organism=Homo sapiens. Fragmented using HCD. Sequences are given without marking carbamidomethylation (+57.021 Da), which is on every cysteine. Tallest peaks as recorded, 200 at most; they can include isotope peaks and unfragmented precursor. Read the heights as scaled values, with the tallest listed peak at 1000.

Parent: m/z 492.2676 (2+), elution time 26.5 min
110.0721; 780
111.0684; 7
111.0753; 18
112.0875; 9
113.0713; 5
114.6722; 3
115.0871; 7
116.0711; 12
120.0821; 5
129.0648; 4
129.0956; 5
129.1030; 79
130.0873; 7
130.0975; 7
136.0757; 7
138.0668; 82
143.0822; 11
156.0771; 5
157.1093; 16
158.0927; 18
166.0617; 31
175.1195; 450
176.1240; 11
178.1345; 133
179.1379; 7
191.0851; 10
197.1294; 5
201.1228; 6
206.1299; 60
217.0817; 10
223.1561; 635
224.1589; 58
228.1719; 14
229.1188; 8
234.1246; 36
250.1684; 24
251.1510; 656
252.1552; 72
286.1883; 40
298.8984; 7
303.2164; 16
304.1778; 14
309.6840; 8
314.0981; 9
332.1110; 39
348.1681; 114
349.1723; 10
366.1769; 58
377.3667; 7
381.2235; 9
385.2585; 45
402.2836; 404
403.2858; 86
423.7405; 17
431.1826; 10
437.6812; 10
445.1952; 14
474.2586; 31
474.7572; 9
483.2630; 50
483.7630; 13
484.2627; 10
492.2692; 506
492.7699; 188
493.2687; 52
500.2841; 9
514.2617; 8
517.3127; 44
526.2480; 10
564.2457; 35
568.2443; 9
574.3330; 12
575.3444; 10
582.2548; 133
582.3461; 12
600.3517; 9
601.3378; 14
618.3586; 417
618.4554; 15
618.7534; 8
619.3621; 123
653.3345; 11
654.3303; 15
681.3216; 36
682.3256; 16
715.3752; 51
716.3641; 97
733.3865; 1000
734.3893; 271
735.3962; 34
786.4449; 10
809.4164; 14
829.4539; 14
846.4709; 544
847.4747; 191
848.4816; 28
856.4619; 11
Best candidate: HLDTDVKR
Estimated confidence: 99%
Chemical formula: C41H70N14O14 | Calculated mass: 982.5196 Da | Precursor error: +1.1 ppm | Intensity explained: 90% | Cleavages seen: 7 of 7 | Protein match: Chaperone Ric-8A (RIC8A, Q9NPQ8) | Protein's organism: Homo sapiens | Order not fixed by the main ion series: none
Explained peaks:
mz,ion
733.3865,y6
110.0721,imm H
251.1510,b2
223.1561,a2
846.4709,y7
492.2692,p^2
175.1195,y1
618.3586,y5
402.2836,y3
734.3893,y6 M+1
847.4747,y7 M+1
492.7699,p^2 M+1
582.2548,b5
619.3621,y5 M+1
348.1681,b3-H2O
716.3641,y6-NH3
403.2858,y3 M+1
252.1552,b2 M+1
366.1769,b3
224.1589,a2 M+1
493.2687,p^2 M+2
715.3752,y6-H2O
483.2630,p-H2O^2
385.2585,y3-NH3
517.3127,y4
286.1883,y2-NH3
332.1110,int. DTD
681.3216,b6
564.2457,b5-H2O
735.3962,y6 M+2
848.4816,y7 M+2
158.0927,y1-NH3
111.0753,imm H M+1
423.7405,y7^2
682.3256,b6 M+1
157.1093,y1-H2O
303.2164,y2
228.1719,int. VK
809.4164,b7
601.3378,y5-NH3
445.1952,int. LDTD
483.7630,p-H2O^2 M+1
176.1240,y1 M+1
349.1723,b3-H2O M+1
484.2627,p-H2O^2 M+2
217.0817,int. DT
112.0875,imm R-NH3
314.0981,int. DTD-H2O
600.3517,y5-H2O
500.2841,y4-NH3
309.6840,y5^2
229.1188,int. LD
201.1228,int. LD-CO